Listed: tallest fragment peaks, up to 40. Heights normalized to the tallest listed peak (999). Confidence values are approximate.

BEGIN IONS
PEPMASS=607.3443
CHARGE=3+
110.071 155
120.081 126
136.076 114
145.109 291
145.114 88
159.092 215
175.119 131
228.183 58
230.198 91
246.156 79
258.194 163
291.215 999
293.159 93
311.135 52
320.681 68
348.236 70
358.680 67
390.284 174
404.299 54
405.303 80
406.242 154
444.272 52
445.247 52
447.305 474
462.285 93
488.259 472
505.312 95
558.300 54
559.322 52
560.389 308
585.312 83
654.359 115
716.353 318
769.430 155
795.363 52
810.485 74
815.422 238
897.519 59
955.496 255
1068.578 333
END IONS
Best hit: (+144.10)-TQNPMVTGTSVLGVK(+144.10)
ID confidence: high, 99%
Modifications: an iTRAQ 4-plex tag on the N-terminus and an iTRAQ 4-plex tag on K15 | Elemental formula: C73[13C]6H138N20[15N]2O24S | Precursor mass error: -0.3 ppm | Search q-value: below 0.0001 | Protein match: Proteasome subunit beta type-4 (Psmb4, P99026) | Position in protein: 46-60 | Neutral mass: 1819.011 Da
What each peak is: y1 at 291.215; y2 at 390.284; y3 at 447.305; y4 at 560.389; b1 at 246.156; b3 at 488.259; b4 at 585.312; b5 at 716.353; b6 at 815.422; y8-NH3(2+) at 444.272; cleaved tag at 145.109

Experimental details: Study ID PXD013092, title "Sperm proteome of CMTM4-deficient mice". The sample material stems from Mus musculus. Sample details: material: sperm; itraq mix: Cmtm4 knockout and wild type. The digest was prepared with trypsin. Measured on Q Exactive.